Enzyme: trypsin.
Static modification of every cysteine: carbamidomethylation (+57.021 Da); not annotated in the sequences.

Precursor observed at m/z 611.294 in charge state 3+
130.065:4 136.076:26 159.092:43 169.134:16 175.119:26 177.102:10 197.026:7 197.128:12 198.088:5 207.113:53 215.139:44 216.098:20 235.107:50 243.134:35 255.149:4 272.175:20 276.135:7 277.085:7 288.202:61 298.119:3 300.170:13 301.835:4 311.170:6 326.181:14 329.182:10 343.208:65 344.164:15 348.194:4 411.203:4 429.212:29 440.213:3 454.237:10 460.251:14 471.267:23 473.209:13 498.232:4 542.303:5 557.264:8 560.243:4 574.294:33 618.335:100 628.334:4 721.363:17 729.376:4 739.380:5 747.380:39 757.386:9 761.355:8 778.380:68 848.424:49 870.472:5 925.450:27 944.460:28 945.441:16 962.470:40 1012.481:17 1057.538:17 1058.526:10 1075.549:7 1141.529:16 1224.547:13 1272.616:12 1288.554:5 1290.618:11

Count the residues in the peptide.
Number of residues: 16.

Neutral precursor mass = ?
A neutral mass of 1830.860 Da follows from (m/z − 1.00728) × 3.

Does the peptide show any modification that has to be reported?
Yes. On the peptide: oxidation on M6.

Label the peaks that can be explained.
175.119 (y1 +R), 288.202 (y2 +L), 460.251 (y4 +GD), 574.294 (y5 +N), 721.363 (y6 +F), 778.380 (y7 +G), 925.450 (y8 +F), 1012.481 (y9 +S), 1141.529 (y10 +E), 1288.554 (y11 +M[Oxidation]), 235.107 (b2 +AY), 348.194 (b3 +L), 557.264 (y5-NH3), 761.355 (y7-NH3), 498.232 (y9-NH3++), 207.113 (a2), 344.164 (PVM[Oxidation] internal), 473.209 (PVM[Oxidation]E internal), 136.076 (imm(Y))

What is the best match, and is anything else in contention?
AYLPVM[Oxidation]ESFGFNGDLR
Assignment confidence: 99%
Apparently also in the isolation window: IEWLSQLNTEFQPAR (3+, m/z 611.31): 243.134 (b2), 343.208 (y3), 429.212 (b3), 471.267 (y4), 618.335 (y5), 747.380 (y6), 757.386 (b6), 848.424 (y7), 870.472 (b7), 962.470 (y8), 1075.549 (y9)